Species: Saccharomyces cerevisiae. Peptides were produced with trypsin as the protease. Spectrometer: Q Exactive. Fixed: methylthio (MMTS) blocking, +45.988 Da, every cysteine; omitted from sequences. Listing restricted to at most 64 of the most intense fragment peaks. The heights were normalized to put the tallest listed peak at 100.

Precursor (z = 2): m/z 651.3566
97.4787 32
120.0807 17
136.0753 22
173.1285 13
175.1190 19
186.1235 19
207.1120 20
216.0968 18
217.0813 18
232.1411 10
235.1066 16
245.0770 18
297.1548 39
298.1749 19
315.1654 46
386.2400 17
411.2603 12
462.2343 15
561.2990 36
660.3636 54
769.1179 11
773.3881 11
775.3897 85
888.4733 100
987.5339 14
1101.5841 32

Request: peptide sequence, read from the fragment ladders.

The precursor sits at m/z 651.3566 with charge 2+, so the neutral mass is 1300.699 Da.

y ions in order from the C-terminus, measured from water plus a proton (19.018):
y1 175.1190: +156.1012 = R
y2 232.1411: +57.0221 = G
y4 462.2343: +230.0932 = maybe E + T, or M + V; order not shown
y5 561.2990: +99.0647 = V
y6 660.3636: +99.0646 = V
y7 775.3897: +115.0261 = D
y8 888.4733: +113.0836 = L/I
y9 987.5339: +99.0606 = V
y10 1101.5841: +114.0502 = N
MH+ minus the last y ion: 200.12 = maybe L/I + S, or T + V; order not shown

What the steps support is <gap 200.12>NVLDVV<gap 230.0932>GR; they leave the rest open. Any L could be I.

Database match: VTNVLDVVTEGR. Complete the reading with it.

200.12 = VT (calculated 200.116)
230.0932 = TE (calculated 230.090)
Whole peptide: calculated 1300.699 Da, measured 1300.699.

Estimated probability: 99%
Interpreted peaks:
173.1285 → a2
175.1190 → y1
216.0968 → int TN
232.1411 → y2
297.1548 → b3-H2O
315.1654 → b3
462.2343 → y4
561.2990 → y5
660.3636 → y6
775.3897 → y7
888.4733 → y8
987.5339 → y9
1101.5841 → y10